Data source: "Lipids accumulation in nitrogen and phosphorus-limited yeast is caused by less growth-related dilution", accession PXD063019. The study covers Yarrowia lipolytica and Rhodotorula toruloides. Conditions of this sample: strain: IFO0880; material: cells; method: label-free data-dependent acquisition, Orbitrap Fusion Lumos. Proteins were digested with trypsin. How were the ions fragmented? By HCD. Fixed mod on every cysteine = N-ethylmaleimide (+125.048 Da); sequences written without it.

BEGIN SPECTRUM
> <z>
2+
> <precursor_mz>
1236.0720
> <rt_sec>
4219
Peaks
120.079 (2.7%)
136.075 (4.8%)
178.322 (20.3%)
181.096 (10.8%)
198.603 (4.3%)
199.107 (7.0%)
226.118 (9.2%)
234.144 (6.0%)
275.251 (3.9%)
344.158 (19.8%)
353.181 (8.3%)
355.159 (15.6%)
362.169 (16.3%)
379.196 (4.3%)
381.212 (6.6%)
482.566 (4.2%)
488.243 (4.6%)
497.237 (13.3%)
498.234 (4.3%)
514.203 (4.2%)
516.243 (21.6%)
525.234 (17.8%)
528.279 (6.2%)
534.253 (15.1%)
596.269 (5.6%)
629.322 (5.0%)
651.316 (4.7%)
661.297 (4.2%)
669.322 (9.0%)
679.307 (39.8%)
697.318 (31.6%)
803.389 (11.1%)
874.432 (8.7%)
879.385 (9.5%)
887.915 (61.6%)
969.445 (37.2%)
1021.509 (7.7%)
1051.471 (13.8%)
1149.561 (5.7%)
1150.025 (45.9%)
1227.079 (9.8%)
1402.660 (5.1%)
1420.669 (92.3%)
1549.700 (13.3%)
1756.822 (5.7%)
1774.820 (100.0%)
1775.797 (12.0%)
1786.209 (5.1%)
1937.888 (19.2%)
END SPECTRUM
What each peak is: 120.079 = imm F, 136.075 = imm Y, 181.096 = internal TP-H2O, 199.107 = internal TP, 226.118 = internal PQ, 234.144 = y2, 344.158 = internal PTY-H2O, 353.181 = b4-H2O, 355.159 = internal PQE, 362.169 = internal PTY, 381.212 = y3, 516.243 = b5-H2O, 525.234 = internal PTYY, 528.279 = y4, 534.253 = b5, 629.322 = y5, 669.322 = a6, 679.307 = b6-H2O, 697.318 = b6, 803.389 = y7, 874.432 = y8, 887.915 = y16++, 969.445 = y17++, 1051.471 = b9, 1149.561 = y10, 1150.025 = y20++, 1402.660 = y13-H2O, 1420.669 = y13, 1549.700 = y14, 1756.822 = y16-H2O, 1774.820 = y16, 1937.888 = y17
Top candidate: ATPTYYPQEPSSQFASSTFFSK - 99%
Formula: C114H159N25O37
Theoretical neutral mass: 2470.1329 Da
Error: -1.4 ppm
Matched intensity: 85%
Backbone bonds with an ion: 12 of 21
Residues whose order the peaks leave open: A1-T2, P3-Y5, P7-Q8, P10-S12, Q13-F14, S21-K22